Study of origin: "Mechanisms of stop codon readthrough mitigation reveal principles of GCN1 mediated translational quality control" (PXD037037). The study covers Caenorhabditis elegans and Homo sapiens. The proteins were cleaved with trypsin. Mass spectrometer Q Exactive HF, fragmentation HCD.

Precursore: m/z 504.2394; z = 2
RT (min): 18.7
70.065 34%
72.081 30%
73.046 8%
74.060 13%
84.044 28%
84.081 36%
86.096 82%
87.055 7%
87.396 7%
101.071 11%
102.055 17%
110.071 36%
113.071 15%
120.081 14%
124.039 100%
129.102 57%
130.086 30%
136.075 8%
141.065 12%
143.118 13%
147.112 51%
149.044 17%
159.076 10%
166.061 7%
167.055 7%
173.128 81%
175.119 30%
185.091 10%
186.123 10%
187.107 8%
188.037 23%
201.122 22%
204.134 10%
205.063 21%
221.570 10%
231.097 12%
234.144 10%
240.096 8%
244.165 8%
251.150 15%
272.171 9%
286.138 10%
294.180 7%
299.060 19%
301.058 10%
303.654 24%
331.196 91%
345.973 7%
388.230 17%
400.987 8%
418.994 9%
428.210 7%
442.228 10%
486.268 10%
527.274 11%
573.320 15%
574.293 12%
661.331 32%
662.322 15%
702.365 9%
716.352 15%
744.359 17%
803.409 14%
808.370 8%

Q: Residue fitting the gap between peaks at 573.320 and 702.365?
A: Gap of 129.045 observed, consistent with residue mass 129.043 for glutamate (E).

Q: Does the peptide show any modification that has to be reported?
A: Yes. To be listed: oxidation on M2.

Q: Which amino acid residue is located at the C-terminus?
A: The residue is lysine (K).

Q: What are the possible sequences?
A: GM[+15.9949]TELEPSK, 99%

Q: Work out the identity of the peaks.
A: 331.20 [y3]; 86.10 [L/I immonium]; 129.10 [y1-H2O]; 147.11 [y1]; 84.08 [K-NH3 immonium]; 70.07 [P immonium]; 130.09 [y1-NH3]; 84.04 [E-H2O immonium]; 205.06 [b2]; 102.06 [E immonium]; 573.32 [y5]; 803.41 [y7]; 74.06 [T immonium]; 141.07 [b2-CH4SO]; 442.23 [y4-H2O]; 234.14 [y2]; 702.37 [y6]

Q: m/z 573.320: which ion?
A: You are looking at y5 at m/z 573.320, which corresponds to the last 5 residues (LEPSK), charge 1+.